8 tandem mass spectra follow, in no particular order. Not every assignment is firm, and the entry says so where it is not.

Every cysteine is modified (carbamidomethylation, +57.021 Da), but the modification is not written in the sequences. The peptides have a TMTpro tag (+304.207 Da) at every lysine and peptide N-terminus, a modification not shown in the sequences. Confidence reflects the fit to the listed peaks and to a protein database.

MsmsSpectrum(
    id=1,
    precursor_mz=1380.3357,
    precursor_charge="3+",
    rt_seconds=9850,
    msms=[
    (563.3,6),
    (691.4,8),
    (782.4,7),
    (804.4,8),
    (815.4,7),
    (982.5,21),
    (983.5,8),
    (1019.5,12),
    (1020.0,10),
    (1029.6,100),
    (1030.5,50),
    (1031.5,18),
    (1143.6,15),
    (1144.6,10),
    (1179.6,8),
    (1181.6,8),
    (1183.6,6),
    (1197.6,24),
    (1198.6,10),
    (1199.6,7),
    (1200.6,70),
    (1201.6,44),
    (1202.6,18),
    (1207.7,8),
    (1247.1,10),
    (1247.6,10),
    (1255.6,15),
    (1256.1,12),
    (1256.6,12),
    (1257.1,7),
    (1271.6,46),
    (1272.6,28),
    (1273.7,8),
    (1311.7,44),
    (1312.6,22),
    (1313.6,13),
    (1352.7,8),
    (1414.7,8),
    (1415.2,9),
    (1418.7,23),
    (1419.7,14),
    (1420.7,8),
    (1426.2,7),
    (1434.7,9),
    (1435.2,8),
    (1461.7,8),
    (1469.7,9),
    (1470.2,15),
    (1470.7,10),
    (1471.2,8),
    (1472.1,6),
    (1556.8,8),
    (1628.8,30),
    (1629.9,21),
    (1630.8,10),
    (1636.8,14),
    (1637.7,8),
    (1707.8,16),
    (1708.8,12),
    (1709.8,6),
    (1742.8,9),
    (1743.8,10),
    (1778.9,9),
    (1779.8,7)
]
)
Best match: SMMQSLSQNPDLAAQMMLNNPLFAGNPQLQEQMR selected as M+1
ID confidence: 35%
Other contenders: SMMQSLSQNPDLAAQMMLNN[Deamidated]PLFAGNPQLQEQMR 15%; SMMQSLSQNPDLAAQMMLNNPLFAGNPQ[Deamidated]LQEQMR 5%; SMMQSLSQNPDLAAQ[Deamidated]MMLNNPLFAGNPQLQEQMR 5%
Labelled peaks for the leading candidate:
1029.6 y8
1200.6 y10
1030.5 y8 13C
1271.6 y11
1311.7 b9
1201.6 y10 13C
1628.8 y14
1272.6 y11 13C
1197.6 b8
1418.7 y12
1312.6 b9 13C
982.5 b6
1629.9 y14 13C
1707.8 b13
1255.6 b20++
1143.6 y9
1470.2 b24++
1636.8 b12
1419.7 y12 13C
1708.8 b13 13C
1019.5 b16++
1144.6 y9 13C
1778.9 b14
1742.8 y15 or y31++
1179.6 b8-H2O
1414.7 y25++
691.4 y5
1637.7 b12 13C
804.4 y6
983.5 b6 13C
1779.8 b14 13C
782.4 b4
1183.6 y10-NH3
563.3 y4

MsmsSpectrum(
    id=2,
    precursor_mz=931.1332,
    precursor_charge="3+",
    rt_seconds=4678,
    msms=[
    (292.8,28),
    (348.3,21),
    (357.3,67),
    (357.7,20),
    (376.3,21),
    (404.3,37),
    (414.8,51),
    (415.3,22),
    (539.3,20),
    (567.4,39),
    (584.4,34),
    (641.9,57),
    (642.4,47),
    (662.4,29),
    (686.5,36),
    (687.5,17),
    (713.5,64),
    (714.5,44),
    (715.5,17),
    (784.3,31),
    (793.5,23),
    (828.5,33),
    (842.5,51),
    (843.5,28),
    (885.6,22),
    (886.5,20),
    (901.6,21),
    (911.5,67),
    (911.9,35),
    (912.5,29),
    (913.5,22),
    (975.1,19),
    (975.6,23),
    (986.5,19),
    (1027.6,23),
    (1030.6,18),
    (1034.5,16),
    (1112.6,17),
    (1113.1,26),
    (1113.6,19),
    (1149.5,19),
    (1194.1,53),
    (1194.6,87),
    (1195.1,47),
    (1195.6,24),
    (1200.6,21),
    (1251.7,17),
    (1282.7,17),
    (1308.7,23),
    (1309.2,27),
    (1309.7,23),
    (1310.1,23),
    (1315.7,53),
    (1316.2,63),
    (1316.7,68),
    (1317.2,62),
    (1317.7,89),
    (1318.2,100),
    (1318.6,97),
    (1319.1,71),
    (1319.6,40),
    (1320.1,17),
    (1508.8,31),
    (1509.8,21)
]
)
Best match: VYFQSPPGAAGEGPGGADDEGPVRR selected as M+1
ID confidence: 90%
Protein: Protein phosphatase 1 regulatory subunit 14B (PPP1R14B, Q96C90)
Taxon: Homo sapiens
Residues the ladder does not order: F3-Q4, S5-A9, A10-E12, G13-D18, G21-R24
Labelled peaks:
357.3 y6++
713.5 y6
641.9 y13++
1194.1 y24++
842.5 b4
414.8 y7++
567.4 b2
404.3 b1
686.5 a3
584.4 y5
828.5 y7
1508.8 b12
292.8 y5++
843.5 b4 13C
1308.7 b24++
1509.8 b12 13C
376.3 a1
901.6 a5
539.3 a2
975.1 y21++
1282.7 y13
1112.6 y23++
1251.7 b9

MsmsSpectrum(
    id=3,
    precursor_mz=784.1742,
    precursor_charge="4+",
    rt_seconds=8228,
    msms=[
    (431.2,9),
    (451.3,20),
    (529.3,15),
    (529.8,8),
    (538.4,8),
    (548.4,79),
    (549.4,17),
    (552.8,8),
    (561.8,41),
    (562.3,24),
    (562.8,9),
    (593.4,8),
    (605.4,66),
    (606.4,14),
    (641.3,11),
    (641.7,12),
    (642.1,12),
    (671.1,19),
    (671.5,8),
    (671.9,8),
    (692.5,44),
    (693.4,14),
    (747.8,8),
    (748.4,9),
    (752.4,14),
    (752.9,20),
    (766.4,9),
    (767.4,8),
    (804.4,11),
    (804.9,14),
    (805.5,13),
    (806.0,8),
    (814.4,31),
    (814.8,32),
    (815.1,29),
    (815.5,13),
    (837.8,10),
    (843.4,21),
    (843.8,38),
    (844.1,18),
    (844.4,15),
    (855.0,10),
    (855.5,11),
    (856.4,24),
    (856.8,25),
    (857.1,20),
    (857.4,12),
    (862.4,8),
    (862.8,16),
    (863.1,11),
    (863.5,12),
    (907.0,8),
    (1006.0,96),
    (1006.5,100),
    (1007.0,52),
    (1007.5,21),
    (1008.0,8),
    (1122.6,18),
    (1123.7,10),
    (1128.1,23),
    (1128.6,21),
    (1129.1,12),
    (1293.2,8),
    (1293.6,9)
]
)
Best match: QLLHNFPPDQLTSSGAPFWSGPK selected as M+1
ID confidence: 80%
Labelled peaks:
1006.0 b16++
548.4 y2
605.4 y3
692.5 y4
561.8 y7++
1128.1 b18++
451.3 y1
1122.6 y7
549.4 y2 13C
529.3 b2-NH3 or b6++
693.4 y4 13C
606.4 y3 13C
804.4 b11++
1123.7 y7 13C
855.0 b12++
1293.2 b21++

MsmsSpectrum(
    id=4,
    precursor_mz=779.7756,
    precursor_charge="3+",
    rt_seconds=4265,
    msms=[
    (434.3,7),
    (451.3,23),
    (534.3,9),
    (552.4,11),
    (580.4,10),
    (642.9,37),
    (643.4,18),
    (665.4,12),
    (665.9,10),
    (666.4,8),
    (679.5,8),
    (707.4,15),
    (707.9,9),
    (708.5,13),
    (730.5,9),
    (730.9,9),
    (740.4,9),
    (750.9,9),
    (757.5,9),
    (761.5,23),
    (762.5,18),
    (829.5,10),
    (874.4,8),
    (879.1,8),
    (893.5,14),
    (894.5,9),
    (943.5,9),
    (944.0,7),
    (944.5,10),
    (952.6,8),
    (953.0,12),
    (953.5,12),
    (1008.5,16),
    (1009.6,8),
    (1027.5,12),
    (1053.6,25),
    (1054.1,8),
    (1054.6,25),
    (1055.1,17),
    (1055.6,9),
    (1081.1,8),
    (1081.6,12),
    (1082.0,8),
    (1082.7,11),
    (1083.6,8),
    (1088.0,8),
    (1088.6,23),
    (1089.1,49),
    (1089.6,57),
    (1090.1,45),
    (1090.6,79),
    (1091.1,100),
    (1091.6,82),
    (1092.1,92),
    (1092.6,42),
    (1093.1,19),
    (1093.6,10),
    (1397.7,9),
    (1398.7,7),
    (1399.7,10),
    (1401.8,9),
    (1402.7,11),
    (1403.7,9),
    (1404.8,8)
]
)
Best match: GAFVQNSQPVAVRGGGGK
ID confidence: 45%
Labelled peaks:
451.3 y1
1008.5 b7
893.5 a6
665.4 y11++
953.0 y16++
552.4 a3
580.4 b3
1009.6 b7 13C
434.3 y1-NH3

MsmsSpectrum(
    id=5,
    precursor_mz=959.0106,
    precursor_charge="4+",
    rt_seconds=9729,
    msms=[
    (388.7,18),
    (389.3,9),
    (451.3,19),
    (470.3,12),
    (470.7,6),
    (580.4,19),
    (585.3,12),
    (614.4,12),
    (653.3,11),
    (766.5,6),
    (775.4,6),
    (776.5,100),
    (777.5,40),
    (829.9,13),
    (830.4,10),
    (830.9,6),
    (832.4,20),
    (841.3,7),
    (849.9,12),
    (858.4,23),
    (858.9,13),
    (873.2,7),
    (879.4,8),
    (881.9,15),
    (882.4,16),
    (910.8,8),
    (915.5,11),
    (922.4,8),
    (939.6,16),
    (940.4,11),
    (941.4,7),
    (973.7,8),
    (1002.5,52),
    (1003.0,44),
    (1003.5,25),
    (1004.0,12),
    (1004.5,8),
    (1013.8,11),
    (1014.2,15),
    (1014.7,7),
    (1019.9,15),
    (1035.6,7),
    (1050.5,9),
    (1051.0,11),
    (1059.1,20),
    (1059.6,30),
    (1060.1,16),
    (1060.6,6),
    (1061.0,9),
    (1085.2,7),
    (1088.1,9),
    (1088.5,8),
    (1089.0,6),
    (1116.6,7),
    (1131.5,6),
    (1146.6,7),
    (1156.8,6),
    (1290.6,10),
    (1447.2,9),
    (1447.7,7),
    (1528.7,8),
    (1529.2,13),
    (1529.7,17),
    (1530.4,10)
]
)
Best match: AFAGDIANQLATDAVQILGGNGFNTEYPVEK selected as M+1
ID confidence: 30%
Other contenders: AFAGDIANQLATDAVQILGGN[Deamidated]GFNTEYPVEK 15%; AFAGDIANQLATDAVQ[Deamidated]ILGGNGFNTEYPVEK 10%
Labelled peaks for the leading candidate:
776.5 y4
1002.5 b17++
777.5 y4 13C
1059.6 b18++
858.4 y13++
451.3 y1
580.4 y2
388.7 y4++
939.6 y5
882.4 b15++
829.9 y12++
1529.2 b27++
585.3 y7++
470.3 y5++
940.4 y5 13C
1447.2 b26++
879.4 b6
1085.2 y17++
1035.6 y16++
873.2 b15-H2O++
766.5 b5

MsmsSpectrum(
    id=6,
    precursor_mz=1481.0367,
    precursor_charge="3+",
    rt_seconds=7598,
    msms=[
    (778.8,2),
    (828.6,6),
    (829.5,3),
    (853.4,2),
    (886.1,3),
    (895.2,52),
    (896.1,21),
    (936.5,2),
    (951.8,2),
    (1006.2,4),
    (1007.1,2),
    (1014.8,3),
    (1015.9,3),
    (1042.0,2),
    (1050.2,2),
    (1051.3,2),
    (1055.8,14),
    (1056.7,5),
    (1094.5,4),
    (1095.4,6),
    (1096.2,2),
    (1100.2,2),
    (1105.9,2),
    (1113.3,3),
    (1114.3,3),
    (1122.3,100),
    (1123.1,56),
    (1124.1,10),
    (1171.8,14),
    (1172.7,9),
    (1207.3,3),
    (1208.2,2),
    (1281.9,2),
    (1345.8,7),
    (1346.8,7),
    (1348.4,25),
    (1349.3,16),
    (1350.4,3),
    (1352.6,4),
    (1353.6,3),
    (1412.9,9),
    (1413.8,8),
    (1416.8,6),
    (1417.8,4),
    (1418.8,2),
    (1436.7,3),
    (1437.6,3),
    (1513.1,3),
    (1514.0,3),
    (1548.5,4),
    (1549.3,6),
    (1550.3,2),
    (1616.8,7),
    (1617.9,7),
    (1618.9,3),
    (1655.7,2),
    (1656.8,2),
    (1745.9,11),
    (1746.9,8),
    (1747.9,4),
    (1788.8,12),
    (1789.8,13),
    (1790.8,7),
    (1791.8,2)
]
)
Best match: LGLGIDEDEVAAEEPNAAVPDEIPPLEGDEDASRMEEVD selected as M+1
ID confidence: 45%
Other contenders: LGLGIDEDEVAAEEPN[Deamidated]AAVPDEIPPLEGDEDASRMEEVD 15%
Labelled peaks for the leading candidate:
1122.3 y20++
895.2 y16++
1348.4 y25++
1171.8 y21++
1789.8 y16 13C
1788.8 y16
1745.9 b14
1412.9 y26++
1746.9 b14 13C
1616.8 b13
1345.8 b10
1346.8 b10 13C
1617.9 b13 13C
1416.8 b11
1417.8 b11 13C
1352.6 y12
1207.3 y22++
1353.6 y12 13C
936.5 y8

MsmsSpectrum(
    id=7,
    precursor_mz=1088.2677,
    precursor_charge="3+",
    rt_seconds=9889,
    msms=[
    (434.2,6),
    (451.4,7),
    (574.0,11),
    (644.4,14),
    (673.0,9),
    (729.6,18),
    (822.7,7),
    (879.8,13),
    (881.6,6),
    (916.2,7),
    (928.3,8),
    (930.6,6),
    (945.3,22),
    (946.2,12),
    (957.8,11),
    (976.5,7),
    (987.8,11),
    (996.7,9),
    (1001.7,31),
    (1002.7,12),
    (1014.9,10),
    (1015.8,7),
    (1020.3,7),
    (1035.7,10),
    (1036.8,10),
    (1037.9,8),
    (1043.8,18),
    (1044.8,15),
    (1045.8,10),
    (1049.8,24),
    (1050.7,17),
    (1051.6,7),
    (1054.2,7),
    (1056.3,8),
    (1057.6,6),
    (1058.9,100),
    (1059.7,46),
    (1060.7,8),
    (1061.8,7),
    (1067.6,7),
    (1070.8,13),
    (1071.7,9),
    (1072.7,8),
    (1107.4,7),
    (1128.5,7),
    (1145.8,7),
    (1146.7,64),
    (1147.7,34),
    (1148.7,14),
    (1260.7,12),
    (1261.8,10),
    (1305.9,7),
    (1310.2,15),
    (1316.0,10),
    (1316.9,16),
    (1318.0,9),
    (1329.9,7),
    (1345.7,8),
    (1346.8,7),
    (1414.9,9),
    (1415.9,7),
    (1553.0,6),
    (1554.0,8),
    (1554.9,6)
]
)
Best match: EPLPPIQQ[Deamidated]HIWNMLNPPAEVTTK
ID confidence: 40%
Other contenders: EPLPPIQ[Deamidated]QHIWNMLNPPAEVTTK 25%; EPLPPIQQHIWN[Deamidated]MLNPPAEVTTK 20%; EPLPPIQQHIWNMLNPPAEVTTK selected as M+1 5%
Protein: X-ray repair cross-complementing protein 5 (XRCC5, P13010)
Taxon: Homo sapiens
Labelled peaks for the leading candidate:
1058.9 b15++
1146.7 y8
1147.7 y8 13C
1001.7 b14++
1049.8 y7
945.3 b13++
1050.7 y7 13C
1310.2 y20++
644.4 b3
879.8 b12++
1260.7 y9
574.0 y8++
1345.7 b9
451.4 y1
1346.8 b9 13C
1305.9 b20++
881.6 y5
434.2 b1

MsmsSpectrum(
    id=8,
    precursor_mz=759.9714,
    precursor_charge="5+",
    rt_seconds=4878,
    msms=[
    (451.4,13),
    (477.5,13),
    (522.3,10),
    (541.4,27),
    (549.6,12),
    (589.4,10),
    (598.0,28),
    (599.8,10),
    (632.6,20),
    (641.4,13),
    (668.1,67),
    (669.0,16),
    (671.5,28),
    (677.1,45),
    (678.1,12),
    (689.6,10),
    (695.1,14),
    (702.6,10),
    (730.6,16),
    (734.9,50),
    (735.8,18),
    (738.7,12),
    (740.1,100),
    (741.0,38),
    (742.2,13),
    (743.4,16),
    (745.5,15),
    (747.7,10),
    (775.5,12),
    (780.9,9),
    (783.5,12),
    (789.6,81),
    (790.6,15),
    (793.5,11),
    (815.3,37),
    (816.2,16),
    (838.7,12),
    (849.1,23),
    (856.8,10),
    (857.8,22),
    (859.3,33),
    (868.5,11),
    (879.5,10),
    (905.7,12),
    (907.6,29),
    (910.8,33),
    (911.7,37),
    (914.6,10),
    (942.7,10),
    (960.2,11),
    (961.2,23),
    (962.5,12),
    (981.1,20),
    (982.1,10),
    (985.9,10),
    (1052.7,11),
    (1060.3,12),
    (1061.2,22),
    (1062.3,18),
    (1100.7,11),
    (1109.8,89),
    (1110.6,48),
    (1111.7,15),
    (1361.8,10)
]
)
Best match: LHNFHQLSAPQPCFTFSHPNRDPMIDNNR selected as M+1
ID confidence: 90%
Other contenders: LHNFHQLSAPQ[Deamidated]PCFTFSHPNRDPMIDNNR 5%
Protein: Protein arginine N-methyltransferase 5 (PRMT5, O14744)
Taxon: Homo sapiens
Residues the ladder does not order: L1-H5, S8-A9, P10-Q11, F16-H18, P19-D22, P23-R29
Labelled peaks for the leading candidate:
740.1 y12++ or y18+++
1109.8 y18++
789.6 b11++
677.1 b9++
815.3 y20+++
859.3 y7
907.6 y15++
598.0 b7++
671.5 y11++
541.4 b6++
1061.2 y17++
981.1 y16++
477.5 b5++
641.4 a3 or b8++
905.7 y23+++
856.8 y14++

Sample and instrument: Source species: Homo sapiens. The peptides result from digestion with trypsin. Fragmentation mode: CID. Fragment tolerance: 0.5 m/z.